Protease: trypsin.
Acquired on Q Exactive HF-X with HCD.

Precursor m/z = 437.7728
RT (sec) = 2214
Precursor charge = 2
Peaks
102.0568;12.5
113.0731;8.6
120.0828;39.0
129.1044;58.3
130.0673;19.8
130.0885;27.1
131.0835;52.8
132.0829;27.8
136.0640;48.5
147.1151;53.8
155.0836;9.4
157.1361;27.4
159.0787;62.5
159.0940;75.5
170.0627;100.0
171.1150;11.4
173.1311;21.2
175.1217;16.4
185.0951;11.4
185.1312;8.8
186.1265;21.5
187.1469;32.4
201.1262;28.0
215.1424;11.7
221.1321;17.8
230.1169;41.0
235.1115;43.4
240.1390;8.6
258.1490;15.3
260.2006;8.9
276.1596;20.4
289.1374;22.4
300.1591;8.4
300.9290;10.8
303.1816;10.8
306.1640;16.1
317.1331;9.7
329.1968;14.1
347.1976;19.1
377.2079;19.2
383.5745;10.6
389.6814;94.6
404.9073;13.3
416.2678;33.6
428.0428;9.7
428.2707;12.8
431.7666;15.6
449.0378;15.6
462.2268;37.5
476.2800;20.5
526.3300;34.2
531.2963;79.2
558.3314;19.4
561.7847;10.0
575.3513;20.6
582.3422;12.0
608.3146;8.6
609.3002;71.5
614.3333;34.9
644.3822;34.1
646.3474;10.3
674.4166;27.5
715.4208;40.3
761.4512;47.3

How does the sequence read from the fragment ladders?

The precursor at m/z 437.7728, charge 2+, has a neutral mass of 873.531 Da.

y series, read from the C-terminus, starting from water plus a proton (19.018):
y1 147.1151: +128.0973 = K
y2 276.1596: +129.0445 = E
y3 377.2079: +101.0483 = T
y4 476.2800: +99.0721 = V
y5 575.3513: +99.0713 = V
y6 674.4166: +99.0653 = V
y7 761.4512: +87.0346 = S
Delta mass, final y ion to intact peptide (MH+): 113.09 = L/I

The spectrum is assigned to ISVVVTEK, calculated mass 873.517 Da. The masses do not tell L from I, so that choice is not read from the ladders.

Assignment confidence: 0.99
Identified fragments: 147.1151 -> y1+, 276.1596 -> y2+, 377.2079 -> y3+, 476.2800 -> y4+, 575.3513 -> y5+, 674.4166 -> y6+, 761.4512 -> y7+, 201.1262 -> b2+, 129.1044 -> y1-H2O+, 130.0885 -> y1-NH3+, 258.1490 -> y2-H2O+, 329.1968 -> y6-NH3++, 173.1311 -> a2+, 102.0568 -> imm E